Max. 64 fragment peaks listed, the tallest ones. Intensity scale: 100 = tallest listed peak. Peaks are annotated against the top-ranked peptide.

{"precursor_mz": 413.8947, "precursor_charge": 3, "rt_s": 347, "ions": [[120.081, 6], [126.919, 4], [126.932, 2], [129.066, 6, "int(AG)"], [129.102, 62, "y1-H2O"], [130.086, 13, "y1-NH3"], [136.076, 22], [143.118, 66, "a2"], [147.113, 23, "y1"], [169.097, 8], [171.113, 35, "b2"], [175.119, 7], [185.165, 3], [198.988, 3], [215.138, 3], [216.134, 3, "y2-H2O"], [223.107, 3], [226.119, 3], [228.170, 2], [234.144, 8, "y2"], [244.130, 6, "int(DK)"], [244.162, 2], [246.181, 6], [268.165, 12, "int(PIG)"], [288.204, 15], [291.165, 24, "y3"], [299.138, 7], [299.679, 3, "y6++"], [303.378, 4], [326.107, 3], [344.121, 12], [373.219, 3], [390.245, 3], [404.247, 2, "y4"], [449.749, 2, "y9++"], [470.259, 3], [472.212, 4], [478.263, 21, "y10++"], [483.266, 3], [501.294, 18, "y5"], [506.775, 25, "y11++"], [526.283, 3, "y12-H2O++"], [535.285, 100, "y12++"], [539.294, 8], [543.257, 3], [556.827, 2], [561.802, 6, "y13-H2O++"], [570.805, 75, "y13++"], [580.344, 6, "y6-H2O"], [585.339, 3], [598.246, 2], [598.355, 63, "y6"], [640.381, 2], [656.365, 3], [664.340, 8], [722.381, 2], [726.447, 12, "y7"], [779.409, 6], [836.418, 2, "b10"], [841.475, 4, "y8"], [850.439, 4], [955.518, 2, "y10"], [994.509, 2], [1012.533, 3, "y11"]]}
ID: VAGGGGDKPPIGSK, probability 0.99
Modified residues: none
Molecular formula: C53H90N16O18
Monoisotopic mass: 1238.6619 Da
Precursor error: +0.3 ppm
Intensity explained: 77%
Cleavages seen: 13 of 13
Order not fixed by the main ion series: none

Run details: Proteolysis was carried out with trypsin. Tandem mass spectra were obtained by HCD.